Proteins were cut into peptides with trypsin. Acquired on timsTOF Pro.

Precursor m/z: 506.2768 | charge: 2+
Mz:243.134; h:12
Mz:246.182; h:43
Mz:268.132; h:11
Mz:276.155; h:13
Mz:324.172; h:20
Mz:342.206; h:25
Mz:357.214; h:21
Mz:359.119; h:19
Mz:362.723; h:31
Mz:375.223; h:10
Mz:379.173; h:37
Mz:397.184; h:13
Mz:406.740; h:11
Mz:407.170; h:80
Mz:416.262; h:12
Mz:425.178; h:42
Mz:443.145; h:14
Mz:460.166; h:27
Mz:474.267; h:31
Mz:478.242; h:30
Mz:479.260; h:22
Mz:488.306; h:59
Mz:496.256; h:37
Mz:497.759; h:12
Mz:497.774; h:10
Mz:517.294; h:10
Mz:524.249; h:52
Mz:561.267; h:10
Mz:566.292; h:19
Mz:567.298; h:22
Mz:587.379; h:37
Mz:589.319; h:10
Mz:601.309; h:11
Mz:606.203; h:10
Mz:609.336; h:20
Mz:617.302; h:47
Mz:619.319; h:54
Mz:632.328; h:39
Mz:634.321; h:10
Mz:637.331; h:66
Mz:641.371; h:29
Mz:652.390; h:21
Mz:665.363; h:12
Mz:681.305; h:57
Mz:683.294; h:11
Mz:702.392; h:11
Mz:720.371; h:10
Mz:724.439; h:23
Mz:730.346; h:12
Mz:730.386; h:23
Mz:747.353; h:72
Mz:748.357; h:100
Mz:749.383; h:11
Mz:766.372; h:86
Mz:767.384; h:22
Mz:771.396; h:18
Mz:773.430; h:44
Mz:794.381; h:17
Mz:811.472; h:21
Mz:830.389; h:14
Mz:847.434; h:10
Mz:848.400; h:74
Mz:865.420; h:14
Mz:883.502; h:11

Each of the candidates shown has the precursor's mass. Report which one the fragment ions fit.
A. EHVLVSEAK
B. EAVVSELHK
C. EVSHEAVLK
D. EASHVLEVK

D
Counting the matched b and y ions gives 2 for A, 1 for B, 0 for C and 11 for D.

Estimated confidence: 0.99
Annotation: internal LE = 243.13, y2 = 246.18, internal VLE = 342.21, y3-H2O = 357.21, y6++ = 362.72, y3 = 375.22, a4 = 397.18, b4-H2O = 407.17, b4 = 425.18, internal HVLE = 479.26, y4 = 488.31, a5 = 496.26, parent-NH3++ = 497.76, b5 = 524.25, y5 = 587.38, a6 = 609.34, b6-H2O = 619.32, b6 = 637.33, y6 = 724.44, b7-H2O = 748.36, b7 = 766.37, y7 = 811.47, b8-H2O = 847.43